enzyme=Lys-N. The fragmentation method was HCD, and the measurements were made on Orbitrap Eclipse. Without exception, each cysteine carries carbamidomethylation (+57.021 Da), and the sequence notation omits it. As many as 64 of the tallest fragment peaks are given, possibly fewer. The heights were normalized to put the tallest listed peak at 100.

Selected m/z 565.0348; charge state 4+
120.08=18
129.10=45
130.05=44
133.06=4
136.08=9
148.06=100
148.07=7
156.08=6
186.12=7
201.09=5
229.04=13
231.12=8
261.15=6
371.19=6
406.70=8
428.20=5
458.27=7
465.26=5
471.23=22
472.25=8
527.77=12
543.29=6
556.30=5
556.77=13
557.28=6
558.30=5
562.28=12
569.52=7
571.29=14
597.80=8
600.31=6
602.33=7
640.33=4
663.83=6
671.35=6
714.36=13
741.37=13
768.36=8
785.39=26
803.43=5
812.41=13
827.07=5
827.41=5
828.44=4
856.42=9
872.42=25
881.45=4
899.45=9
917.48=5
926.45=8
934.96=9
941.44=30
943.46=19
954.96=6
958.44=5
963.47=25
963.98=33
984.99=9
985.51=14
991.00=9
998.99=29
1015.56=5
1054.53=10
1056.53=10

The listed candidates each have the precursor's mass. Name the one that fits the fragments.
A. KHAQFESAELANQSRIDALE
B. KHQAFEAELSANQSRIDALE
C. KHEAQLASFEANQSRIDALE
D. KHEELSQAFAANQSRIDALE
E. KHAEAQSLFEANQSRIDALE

KHQAFEAELSANQSRIDALE, option B.

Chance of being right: 99%
Matched peaks: 148.06 = y1 | 261.15 = y2 | 803.43 = y7 | 465.26 = b4 | 741.37 = b6 | 371.19 = b6++ | 812.41 = b7 | 406.70 = b7++ | 941.44 = b8 | 471.23 = b8++ | 1054.53 = b9 | 527.77 = b9++ | 571.29 = b10++ | 663.83 = b12++ | 963.47 = b17++ | 998.99 = b18++ | 130.05 = y1-H2O | 714.36 = y13-H2O++ | 562.28 = b10-H2O++ | 597.80 = b11-H2O++ | 954.96 = b17-NH3++ | 201.09 = int(EA) | 120.08 = imm F | 963.98 = b17++ 13C